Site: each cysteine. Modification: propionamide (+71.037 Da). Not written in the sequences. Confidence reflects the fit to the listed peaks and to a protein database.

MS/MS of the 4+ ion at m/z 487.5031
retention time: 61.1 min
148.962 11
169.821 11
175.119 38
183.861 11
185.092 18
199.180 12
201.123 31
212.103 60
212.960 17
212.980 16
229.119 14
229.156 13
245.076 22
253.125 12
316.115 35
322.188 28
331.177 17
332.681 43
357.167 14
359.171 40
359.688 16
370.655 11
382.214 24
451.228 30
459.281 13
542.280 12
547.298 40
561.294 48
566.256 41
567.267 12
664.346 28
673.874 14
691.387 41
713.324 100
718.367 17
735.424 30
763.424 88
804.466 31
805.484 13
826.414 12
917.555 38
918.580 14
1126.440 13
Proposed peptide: RVAEAHVPNFIFDEFR (confidence 99%)
Mods: none
Elemental formula: C90H131N25O24
Calculated mass: 1945.9799 Da
Error: +1.8 ppm
Intensity explained: 56%
Cleavages seen: 8 of 15
Protein: WASH complex subunit 5 (WASHC5, A0AAA9TMH1)
Organism: Bos taurus
Stretches of unproven order: R1-H6, P8-F10
Fragment matches:
* 175.119 = y1
* 322.188 = y2
* 451.228 = y3
* 566.256 = y4
* 713.324 = y5
* 357.167 = y5(2+)
* 826.414 = y6
* 664.346 = b6
* 332.681 = b6(2+)
* 763.424 = b7
* 382.214 = b7(2+)
* 561.294 = b10(2+)
* 735.424 = a7
* 212.103 = internal-PN
* 245.076 = internal-DE
* 359.171 = internal-PNF

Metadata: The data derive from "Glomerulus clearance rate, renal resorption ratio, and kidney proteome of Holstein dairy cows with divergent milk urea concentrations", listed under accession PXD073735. The biological material was derived from Bos taurus. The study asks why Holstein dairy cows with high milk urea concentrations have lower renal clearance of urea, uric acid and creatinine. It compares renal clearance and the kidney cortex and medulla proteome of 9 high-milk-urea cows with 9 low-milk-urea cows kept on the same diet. Enzyme: trypsin. The instrument used was Q Exactive HF.